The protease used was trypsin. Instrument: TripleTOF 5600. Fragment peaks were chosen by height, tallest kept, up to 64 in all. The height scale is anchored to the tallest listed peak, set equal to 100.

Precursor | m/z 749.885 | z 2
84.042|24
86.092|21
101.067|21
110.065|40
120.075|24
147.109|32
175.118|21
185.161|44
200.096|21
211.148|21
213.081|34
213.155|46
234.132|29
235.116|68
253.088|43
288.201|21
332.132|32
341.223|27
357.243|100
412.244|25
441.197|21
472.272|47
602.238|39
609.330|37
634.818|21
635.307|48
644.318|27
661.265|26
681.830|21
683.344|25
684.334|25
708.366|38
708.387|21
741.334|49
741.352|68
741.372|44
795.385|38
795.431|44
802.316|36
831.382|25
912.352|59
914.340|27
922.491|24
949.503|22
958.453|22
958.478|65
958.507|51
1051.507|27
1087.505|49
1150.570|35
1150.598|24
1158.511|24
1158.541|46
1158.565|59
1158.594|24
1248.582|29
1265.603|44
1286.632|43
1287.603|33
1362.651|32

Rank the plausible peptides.
LVQAEYWHDPIK
Estimated confidence: 99%

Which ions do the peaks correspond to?
m/z 341.223: b3
m/z 357.243: y3
m/z 472.272: y4
m/z 609.330: y5
m/z 634.818: y10-H2O²⁺
m/z 635.307: y10-NH3²⁺
m/z 684.334: y11-H2O²⁺
m/z 741.372: precursor-NH3²⁺
m/z 958.478: y7
m/z 1087.505: y8
m/z 1158.565: y9
m/z 1286.632: y10

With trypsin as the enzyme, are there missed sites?
No missed sites.

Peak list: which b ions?
b3.

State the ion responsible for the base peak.
The signal at m/z 357.243 is annotated y3: the last 3 residues (PIK), charge 1+.